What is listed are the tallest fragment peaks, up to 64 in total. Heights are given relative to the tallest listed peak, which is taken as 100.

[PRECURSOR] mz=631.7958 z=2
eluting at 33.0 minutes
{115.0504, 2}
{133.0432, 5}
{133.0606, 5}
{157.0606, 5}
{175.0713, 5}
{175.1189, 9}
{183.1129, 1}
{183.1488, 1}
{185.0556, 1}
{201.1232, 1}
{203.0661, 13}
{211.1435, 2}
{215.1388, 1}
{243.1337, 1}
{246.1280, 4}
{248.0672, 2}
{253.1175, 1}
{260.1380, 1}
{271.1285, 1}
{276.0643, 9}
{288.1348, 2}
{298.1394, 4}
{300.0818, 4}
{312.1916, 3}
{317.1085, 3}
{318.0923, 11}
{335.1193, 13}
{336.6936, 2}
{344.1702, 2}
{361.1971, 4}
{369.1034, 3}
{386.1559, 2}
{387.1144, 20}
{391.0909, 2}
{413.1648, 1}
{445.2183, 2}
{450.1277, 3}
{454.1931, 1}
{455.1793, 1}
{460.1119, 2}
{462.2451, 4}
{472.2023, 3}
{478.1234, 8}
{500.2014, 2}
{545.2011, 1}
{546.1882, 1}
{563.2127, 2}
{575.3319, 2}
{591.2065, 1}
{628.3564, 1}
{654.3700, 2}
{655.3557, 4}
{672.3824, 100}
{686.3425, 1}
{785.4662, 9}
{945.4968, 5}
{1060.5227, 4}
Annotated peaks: 175.1189 -> y1; 361.1971 -> y2; 462.2451 -> y3; 575.3319 -> y4; 672.3824 -> y5; 336.6936 -> y5^2; 785.4662 -> y6; 945.4968 -> y7; 1060.5227 -> y8; 203.0661 -> b2; 318.0923 -> b3; 478.1234 -> b4; 591.2065 -> b5; 344.1702 -> y2-NH3; 445.2183 -> y3-NH3; 654.3700 -> y5-H2O; 655.3557 -> y5-NH3; 185.0556 -> b2-H2O; 300.0818 -> b3-H2O; 460.1119 -> b4-H2O; 175.0713 -> a2; 450.1277 -> a4; 563.2127 -> a5; 183.1488 -> internal-IP-CO; 211.1435 -> internal-IP; 215.1388 -> internal-LT; 248.0672 -> internal-DC[Carbamidomethyl]-CO; 260.1380 -> internal-TW-CO; 276.0643 -> internal-DC[Carbamidomethyl]; 288.1348 -> internal-TW; 312.1916 -> internal-PLT; 391.0909 -> internal-DDC[Carbamidomethyl]; 133.0432 -> immonium C(cam)
First choice: SDDC[Carbamidomethyl]IPLTWR
Probability correct: 0.99
Modified residues: carbamidomethylation on C4 | Chemical formula: C54H83N15O18S | Theoretical neutral mass: 1261.5761 Da | Mass error: +0.7 ppm | Matched intensity: 74% | Source protein: CD320 antigen (CD320, Q9NPF0) | Protein's organism: Homo sapiens | Order taken from the database: S1-D2

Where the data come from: The sample was taken from Homo sapiens. Tandem mass spectra were obtained by HCD.